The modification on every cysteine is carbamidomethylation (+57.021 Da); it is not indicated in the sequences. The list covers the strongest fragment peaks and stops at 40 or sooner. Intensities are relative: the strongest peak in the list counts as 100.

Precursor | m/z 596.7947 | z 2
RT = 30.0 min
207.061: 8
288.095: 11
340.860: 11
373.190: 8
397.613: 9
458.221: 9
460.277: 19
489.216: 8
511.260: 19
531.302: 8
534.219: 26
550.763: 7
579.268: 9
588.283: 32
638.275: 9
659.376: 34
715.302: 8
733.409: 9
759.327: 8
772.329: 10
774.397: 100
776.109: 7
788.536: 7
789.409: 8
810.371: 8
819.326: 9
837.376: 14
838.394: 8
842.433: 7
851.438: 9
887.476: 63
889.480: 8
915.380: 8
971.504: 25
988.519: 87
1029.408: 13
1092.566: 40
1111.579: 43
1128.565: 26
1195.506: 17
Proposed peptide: GM[Oxidation]TLDQAAELK (0.99)
Calculated monoisotopic mass: 1191.5805 Da
Mass error: -4.8 ppm
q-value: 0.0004
Precursor neutral mass: 1191.575 Da
Order taken from the database: G1-M2, A8-K11
Peak identities:
m/z 288.10: b3-18
m/z 458.22: internal TLDQ
m/z 460.28: y4
m/z 531.30: y5
m/z 534.22: b5
m/z 588.28: precursor-17^2
m/z 659.38: y6
m/z 715.30: b7-18
m/z 774.40: y7
m/z 887.48: y8
m/z 915.38: b9-18
m/z 971.50: y9-17
m/z 988.52: y9

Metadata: Protease used: trypsin. Instrument of acquisition: timsTOF Pro.